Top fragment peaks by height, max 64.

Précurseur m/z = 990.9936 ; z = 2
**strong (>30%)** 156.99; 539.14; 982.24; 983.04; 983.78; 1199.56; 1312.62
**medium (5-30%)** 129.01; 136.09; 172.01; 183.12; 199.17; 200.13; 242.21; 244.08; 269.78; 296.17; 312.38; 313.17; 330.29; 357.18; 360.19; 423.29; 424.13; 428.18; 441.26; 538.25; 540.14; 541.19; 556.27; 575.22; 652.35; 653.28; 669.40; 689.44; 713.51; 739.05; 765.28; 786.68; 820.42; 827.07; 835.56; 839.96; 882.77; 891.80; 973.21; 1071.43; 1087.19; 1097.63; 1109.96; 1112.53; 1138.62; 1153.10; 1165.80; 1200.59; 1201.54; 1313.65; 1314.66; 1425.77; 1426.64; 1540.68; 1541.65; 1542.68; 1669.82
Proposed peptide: QALQDLLSEYMNNTGRK [very high, 99%]
Modified residues: none; Theoretical neutral mass: 1979.9735 Da; Explained intensity: 60%; Backbone bonds with an ion: 11 of 16; Protein match: Catenin alpha-2 (Ctnna2, Q61301); Protein positions: 340-356; Species: Mus musculus; Observed mass: 1979.973 Da; Stretches of unproven order: Q1-A2, E9-Y10, N13-T14, G15-K17
Fragment matches: 136.09 (imm Y); 172.01 (a2); 183.12 (b2-NH3); 200.13 (b2); 296.17 (b3-NH3); 313.17 (b3); 360.19 (y3); 423.29 (b4-H2O); 424.13 (b4-NH3); 441.26 (b4); 538.25 (b5-H2O); 539.14 (b5-NH3); 540.14 (b5-NH3 isotope); 556.27 (b5); 575.22 (y5); 652.35 (b6-NH3); 653.28 (b6-NH3 isotope); 669.40 (b6); 689.44 (y6); 713.51 (y12++); 765.28 (b7-NH3); 820.42 (y7); 891.80 (y15++); 982.24 (precursor-H2O++); 1112.53 (y9); 1199.56 (y10); 1200.59 (y10 isotope); 1312.62 (y11); 1313.65 (y11 isotope); 1425.77 (y12); 1426.64 (y12 isotope); 1540.68 (y13); 1541.65 (y13 isotope)

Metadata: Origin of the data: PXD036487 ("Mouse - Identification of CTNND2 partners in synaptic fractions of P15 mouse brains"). The sample under study is from Mus musculus. Experimental condition: strain: Swiss; material: brain synaptic membrane fraction; time: postnatal day 15. The enzyme used for digestion was trypsin. Note that the data were acquired on Orbitrap Fusion with HCD fragmentation. Low-resolution MS/MS; allow 0.5 m/z on fragment masses.